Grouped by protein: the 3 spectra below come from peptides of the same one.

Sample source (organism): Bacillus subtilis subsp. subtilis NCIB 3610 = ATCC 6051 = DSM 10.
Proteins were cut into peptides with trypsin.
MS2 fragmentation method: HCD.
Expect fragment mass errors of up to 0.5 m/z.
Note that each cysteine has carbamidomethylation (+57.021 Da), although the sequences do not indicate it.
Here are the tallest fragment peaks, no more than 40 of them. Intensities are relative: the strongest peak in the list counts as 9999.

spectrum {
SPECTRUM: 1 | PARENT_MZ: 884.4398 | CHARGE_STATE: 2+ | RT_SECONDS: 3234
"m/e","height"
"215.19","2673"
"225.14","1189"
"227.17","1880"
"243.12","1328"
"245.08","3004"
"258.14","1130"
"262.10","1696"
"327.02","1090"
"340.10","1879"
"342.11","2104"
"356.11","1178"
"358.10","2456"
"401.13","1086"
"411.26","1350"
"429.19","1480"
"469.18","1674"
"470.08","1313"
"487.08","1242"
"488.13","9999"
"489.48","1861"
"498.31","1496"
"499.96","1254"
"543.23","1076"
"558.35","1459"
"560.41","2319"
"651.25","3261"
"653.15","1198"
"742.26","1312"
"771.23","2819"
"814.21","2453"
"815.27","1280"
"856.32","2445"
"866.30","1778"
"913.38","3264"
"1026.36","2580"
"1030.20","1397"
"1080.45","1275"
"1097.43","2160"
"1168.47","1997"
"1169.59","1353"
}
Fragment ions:
262.10,y2 +DK
488.13,y4 +PE
651.25,y5 +Y
814.21,y6 +Y
913.38,y7 +V
1026.36,y8 +L
1097.43,y9 +A
1168.47,y10 +A
243.12,b2 +EI
358.10,b3 +D
487.08,b4 +E
742.26,b7 +LAA
245.08,y2-17
1080.45,y9-17
225.14,b2-18
340.10,b3-18
469.18,b4-18
653.15,b6-18
215.19,a2
815.27,y6 isotope
1169.59,y10 isotope
Top candidate: EIDELAALVYYPEDK [99%]

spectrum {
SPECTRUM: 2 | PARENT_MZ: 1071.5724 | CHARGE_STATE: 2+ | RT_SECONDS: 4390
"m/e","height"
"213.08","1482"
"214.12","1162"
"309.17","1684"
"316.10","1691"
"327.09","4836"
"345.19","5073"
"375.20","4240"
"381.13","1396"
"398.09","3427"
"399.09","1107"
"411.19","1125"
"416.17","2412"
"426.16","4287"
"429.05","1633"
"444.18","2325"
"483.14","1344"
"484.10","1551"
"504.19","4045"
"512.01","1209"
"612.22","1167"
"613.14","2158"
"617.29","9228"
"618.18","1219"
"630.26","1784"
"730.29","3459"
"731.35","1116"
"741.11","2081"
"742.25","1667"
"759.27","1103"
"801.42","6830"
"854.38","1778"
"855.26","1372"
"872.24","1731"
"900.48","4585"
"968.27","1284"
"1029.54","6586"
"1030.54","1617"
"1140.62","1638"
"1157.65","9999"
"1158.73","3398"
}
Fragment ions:
375.20,y3 +SLR
504.19,y4 +E
617.29,y5 +L
730.29,y6 +I
801.42,y7 +A
900.48,y8 +V
1029.54,y9 +E
1157.65,y10 +Q
345.19,b3 +ETN
444.18,b4 +V
630.26,b6 +GE
759.27,b7 +E
872.24,b8 +L
1140.62,y10-17
213.08,b2-18
327.09,b3-18
426.16,b4-18
483.14,b5-18
484.10,b5-17
612.22,b6-18
613.14,b6-17
741.11,b7-18
854.38,b8-18
416.17,a4
618.18,y5 isotope
731.35,y6 isotope
1030.54,y9 isotope
1158.73,y10 isotope
Top candidate: ETNVGEELLQEVAILESLR [99%]

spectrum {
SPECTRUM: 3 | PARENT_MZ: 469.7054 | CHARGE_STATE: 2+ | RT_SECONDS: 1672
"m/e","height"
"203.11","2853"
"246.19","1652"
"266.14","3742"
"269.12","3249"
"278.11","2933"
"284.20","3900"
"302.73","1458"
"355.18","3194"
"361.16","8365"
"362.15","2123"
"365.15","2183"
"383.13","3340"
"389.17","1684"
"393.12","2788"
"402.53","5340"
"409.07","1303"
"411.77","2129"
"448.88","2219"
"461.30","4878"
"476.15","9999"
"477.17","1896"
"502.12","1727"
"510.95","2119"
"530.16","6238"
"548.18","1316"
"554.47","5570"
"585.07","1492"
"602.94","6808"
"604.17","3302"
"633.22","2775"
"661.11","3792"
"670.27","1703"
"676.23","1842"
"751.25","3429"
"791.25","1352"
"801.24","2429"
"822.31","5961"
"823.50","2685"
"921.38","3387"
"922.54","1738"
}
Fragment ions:
278.11,y2 +MK
409.07,y3 +M
670.27,y5 +NF
801.24,y6 +M
269.12,b2 +HM
383.13,b3 +N
530.16,b4 +F
661.11,b5 +M
365.15,b3-18
355.18,a3
633.22,a5
Top candidate: HMNFMMK [99%]

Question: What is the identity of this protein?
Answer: Fructose-1,6-bisphosphatase class 3 (fbp, Q45597).

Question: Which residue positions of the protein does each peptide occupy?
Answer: EIDELAALVYYPEDK (77-91), HMNFMMK (390-396), ETNVGEELLQEVAILESLR (617-635).

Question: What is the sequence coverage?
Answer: 6%, that is 41 of 641 residues.